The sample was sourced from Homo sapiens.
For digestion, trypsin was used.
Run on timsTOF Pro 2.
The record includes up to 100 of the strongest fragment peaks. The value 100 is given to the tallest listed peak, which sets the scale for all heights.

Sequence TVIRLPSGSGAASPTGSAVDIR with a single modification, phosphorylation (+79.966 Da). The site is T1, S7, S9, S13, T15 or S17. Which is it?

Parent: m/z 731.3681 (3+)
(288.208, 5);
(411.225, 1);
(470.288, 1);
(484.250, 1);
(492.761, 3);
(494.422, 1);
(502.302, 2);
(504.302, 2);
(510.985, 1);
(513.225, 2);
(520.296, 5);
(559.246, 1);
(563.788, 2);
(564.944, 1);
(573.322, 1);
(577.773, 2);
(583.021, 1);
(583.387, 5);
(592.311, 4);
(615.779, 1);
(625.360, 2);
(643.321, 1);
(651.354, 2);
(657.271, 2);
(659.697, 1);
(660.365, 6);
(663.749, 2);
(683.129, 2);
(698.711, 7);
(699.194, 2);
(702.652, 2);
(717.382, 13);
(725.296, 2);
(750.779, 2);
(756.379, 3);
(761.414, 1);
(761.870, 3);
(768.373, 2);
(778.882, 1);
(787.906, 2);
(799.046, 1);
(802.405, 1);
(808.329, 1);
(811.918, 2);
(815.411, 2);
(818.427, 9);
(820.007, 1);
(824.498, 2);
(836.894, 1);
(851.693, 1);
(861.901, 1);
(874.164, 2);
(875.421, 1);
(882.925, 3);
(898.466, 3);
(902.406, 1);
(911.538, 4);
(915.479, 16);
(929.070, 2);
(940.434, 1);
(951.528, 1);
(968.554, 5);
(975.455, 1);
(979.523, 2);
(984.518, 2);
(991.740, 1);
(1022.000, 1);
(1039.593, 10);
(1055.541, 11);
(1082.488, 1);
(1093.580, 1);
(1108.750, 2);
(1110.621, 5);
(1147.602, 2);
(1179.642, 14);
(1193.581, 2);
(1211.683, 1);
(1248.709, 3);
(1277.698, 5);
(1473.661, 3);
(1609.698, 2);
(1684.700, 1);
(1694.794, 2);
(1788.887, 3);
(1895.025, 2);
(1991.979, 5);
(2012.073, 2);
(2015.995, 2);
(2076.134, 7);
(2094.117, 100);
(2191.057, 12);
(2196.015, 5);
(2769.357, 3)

Site assignment: S13 (TVIRLPSGSGAAS[+79.9663]PTGSAVDIR). Ion(s) y8 at 818.427 and y9 at 915.479: match for S13, no match for T15. For b11++ at 520.296, b11 at 1039.593 and b12 at 1110.621, S13 gives a match and placement on S9 gives none. The assignment to S13 agrees with y7 at 717.382, y8 at 818.427 and y9 at 915.479, while the assignment to S17 does not.

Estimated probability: 99%
Explained peaks: 288.208: y2, 492.761: y10-H3PO4++, 502.302: y4, 520.296: b11++, 563.788: y12-H3PO4++, 583.387: b5, 592.311: y13-H3PO4++, 660.365: y6, 698.711: prec-H3PO4+++, 717.382: y7, 756.379: y17-H3PO4++, 761.414: b17-H3PO4++, 818.427: y8, 824.498: b8, 836.894: b18-H2O++, 861.901: y18++, 898.466: y9-NH3, 911.538: b9, 915.479: y9, 951.528: b10-NH3, 968.554: b10, 984.518: y10-H3PO4, 1039.593: b11, 1055.541: y11-H3PO4, 1082.488: y10, 1093.580: b12-NH3, 1110.621: b12, 1179.642: b13-H3PO4, 1609.698: y17, 1991.979: y20